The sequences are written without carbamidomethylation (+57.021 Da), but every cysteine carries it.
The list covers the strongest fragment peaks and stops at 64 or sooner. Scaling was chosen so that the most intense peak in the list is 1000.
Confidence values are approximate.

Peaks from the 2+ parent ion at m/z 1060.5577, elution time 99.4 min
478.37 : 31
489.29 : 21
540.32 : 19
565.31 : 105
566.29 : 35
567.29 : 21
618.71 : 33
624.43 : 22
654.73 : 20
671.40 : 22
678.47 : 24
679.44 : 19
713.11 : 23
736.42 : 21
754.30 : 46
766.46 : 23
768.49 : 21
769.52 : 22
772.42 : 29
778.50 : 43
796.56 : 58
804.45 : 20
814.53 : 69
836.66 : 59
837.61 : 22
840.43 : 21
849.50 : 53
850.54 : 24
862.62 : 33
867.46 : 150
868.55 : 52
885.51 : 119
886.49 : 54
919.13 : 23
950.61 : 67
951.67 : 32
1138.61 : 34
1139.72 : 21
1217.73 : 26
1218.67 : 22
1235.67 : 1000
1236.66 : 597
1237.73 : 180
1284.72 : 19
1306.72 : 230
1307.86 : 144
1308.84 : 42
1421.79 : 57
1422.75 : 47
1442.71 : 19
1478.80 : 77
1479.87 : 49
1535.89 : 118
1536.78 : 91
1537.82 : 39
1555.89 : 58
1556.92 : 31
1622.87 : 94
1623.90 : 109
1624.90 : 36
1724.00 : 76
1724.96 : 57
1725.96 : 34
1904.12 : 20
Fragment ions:
y4 478.37
y5 +S 565.31
y6 +I 678.47
y8 +SA 836.66
y9 +N 950.61
y11 +GM 1138.61
y12 +P 1235.67
y13 +A 1306.72
y14 +D 1421.79
y15 +G 1478.80
y16 +G 1535.89
y16²⁺ 768.49
y17 +S 1622.87
y18 +T 1724.00
y18²⁺ 862.62
y19²⁺ +L 919.13
b9 814.53
b10 +A 885.51
b14 1284.72
b16 +SA 1442.71
b17 +I 1555.89
y12-H2O 1217.73
b7-H2O 624.43
b9-H2O 796.56
b10-H2O 867.46
a8 671.40
y5 13C 566.29
y8 13C 837.61
b10 13C 886.49
y9 13C 951.67
y11 13C 1139.72
y12 13C 1236.66
y13 13C 1307.86
y14 13C 1422.75
y15 13C 1479.87
y16 13C 1536.78
b17 13C 1556.92
y17 13C 1623.90
y18 13C 1724.96
Rank 1: IGILTSGGDAPGMNSAISFLAK (confidence 99%)
Mods: none
Chemical formula: C93H154N24O30S
Explained intensity: 81%
Bonds covered: 14 of 21
Neutral mass: 2119.101 Da
Order not fixed by the main ion series: I1-I3, G12-M13, S15-A16, F19-K22

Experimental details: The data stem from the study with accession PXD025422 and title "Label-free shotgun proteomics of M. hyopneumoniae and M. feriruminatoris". Species in the dataset: Mesomycoplasma hyopneumoniae 232 and Mycoplasma feriruminatoris. Experimental condition: strain: 232; material: cells; medium: Hayflick medium without glucose with 0.5% sodium pyruvate; time: 48 h growth. The proteins had been digested by trypsin. Instrument: LTQ Orbitrap Velos, CID. Expect fragment mass errors of up to 0.5 m/z.